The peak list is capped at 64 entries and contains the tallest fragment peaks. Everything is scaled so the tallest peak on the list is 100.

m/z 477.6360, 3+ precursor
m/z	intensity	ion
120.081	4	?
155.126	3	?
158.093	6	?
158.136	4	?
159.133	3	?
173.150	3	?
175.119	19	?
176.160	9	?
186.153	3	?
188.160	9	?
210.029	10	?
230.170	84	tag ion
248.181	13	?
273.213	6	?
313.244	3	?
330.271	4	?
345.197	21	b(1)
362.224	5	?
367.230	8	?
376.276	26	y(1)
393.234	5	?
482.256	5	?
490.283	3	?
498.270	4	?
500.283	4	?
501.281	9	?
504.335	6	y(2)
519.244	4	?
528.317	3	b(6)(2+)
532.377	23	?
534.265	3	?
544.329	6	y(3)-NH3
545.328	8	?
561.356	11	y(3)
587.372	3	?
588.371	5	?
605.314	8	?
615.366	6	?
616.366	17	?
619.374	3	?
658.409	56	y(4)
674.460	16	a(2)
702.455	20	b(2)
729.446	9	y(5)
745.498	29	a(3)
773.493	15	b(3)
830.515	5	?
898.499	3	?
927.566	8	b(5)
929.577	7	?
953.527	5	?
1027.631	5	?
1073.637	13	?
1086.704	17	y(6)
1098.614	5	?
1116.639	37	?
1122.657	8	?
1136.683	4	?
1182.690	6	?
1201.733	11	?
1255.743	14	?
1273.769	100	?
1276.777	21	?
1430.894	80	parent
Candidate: [TMT6plex]-DK[TMT6plex]APGQK[TMT6plex]
ID confidence: near certain
Next best: none in contention
Modifications: a TMT 6/10/11-plex tag on the N-terminus, a TMT 6/10/11-plex tag on K2 and a TMT 6/10/11-plex tag on K7
Formula: C55[13C]12H114N13[15N]3O17
Theoretical neutral mass: 1429.8861 Da
Intensity explained: 47%
Bonds covered: 6 of 6
Measured neutral mass: 1429.886 Da
Stretches of unproven order: none

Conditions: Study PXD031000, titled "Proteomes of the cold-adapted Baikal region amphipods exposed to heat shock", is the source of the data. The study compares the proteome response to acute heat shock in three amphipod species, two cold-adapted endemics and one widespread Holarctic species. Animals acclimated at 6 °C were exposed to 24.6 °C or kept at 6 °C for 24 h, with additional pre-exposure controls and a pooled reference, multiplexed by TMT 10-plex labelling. Conditions of this sample: organism: Eulimnogammarus cyaneus; material: whole body; mixed conditions: heat shock (24.6 °C, 24 h), control 6 °C before and after exposition, pooled reference. The peptides result from digestion with trypsin. Instrument used: Q Exactive. Processing: isotope clusters collapsed and converted to charge 1; other peaks left as measured.